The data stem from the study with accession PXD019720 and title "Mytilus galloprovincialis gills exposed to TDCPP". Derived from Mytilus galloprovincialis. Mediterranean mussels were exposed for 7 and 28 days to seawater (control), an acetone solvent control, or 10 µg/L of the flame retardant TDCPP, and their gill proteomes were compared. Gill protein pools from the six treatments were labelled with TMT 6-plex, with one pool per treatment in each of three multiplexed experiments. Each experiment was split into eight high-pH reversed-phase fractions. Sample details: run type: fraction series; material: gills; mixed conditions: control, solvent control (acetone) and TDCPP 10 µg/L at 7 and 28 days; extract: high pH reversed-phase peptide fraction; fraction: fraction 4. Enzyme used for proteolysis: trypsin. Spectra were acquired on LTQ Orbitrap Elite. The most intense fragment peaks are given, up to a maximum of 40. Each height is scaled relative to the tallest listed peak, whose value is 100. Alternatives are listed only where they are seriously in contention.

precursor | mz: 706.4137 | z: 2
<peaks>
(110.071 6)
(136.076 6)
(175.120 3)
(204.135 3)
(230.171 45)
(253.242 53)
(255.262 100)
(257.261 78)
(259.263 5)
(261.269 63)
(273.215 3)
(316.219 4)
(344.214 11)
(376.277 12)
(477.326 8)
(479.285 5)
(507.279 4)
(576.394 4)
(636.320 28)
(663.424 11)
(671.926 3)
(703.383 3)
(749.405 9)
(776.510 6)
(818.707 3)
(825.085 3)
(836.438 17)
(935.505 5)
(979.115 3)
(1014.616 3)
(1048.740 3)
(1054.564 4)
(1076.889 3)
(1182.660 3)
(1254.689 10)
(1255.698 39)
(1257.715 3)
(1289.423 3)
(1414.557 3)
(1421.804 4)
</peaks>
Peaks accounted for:
136.076	imm. Y
230.171	tag ion
316.219	a1
344.214	b1
376.277	y1
477.326	y2
479.285	a2
507.279	b2
576.394	y3
636.320	b3
663.424	y4
749.405	b4
776.510	y5
836.438	b5
935.505	b6
Leading candidate: [+229.1629]-NYQ[+0.9840]ISVTK[+229.1629] 0.99
PTMs: a TMT 6/10/11-plex tag on the N-terminus, deamidation on Q3 and a TMT 6/10/11-plex tag on K8; Chemical formula: C58[13C]8H108N12[15N]2O19; Theoretical neutral mass: 1410.8124 Da; Matched intensity: 30%; Cleavages seen: 7 of 7; Precursor neutral mass: 1410.813 Da; Residues whose order the peaks leave open: none